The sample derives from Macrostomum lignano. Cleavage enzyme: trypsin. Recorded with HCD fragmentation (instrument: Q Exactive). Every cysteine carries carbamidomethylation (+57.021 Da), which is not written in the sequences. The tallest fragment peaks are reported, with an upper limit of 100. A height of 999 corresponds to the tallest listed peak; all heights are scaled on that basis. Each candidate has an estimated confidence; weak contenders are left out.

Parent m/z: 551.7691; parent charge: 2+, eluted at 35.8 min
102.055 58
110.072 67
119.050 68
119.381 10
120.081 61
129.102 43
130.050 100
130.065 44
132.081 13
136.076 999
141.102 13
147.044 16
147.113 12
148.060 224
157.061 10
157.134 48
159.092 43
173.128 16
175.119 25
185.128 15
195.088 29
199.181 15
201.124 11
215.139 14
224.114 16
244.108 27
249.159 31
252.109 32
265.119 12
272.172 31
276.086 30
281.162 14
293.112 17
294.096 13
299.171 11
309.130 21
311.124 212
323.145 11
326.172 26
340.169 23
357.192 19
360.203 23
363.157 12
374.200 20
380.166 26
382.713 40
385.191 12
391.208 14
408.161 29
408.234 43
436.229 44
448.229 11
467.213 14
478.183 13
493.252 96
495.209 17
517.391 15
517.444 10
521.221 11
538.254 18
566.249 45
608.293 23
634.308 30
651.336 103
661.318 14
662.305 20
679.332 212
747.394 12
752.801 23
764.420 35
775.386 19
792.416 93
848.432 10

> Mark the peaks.
102.055	imm E
110.072	imm H
130.050	y1-H2O+
136.076	imm Y
148.060	y1+
157.134	a2+
159.092	imm W
185.128	b2+
195.088	HG internal
224.114	NH-CO internal
244.108	GW internal
252.109	NH internal
281.162	b3-H2O+
293.112	y2-H2O+
299.171	b3+
309.130	NHG internal
311.124	y2+
323.145	ANH internal
340.169	b6++
357.192	GWI internal
380.166	ANHG internal
408.234	a4+
436.229	b4+
493.252	b5+
495.209	NHGW internal
651.336	a6+
661.318	b6-H2O+
662.305	b6-NH3+
679.332	b6+
764.420	a7+
775.386	b7-NH3+
792.416	b7+

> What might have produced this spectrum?
LANHGWIYE, probability 99%

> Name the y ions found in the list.
y1 and y2.

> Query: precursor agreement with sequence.
The calculated value is m/z 551.7694, and the resulting error is -0.6 ppm.

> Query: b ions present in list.
b2, b3, b4, b5, b6 and b7.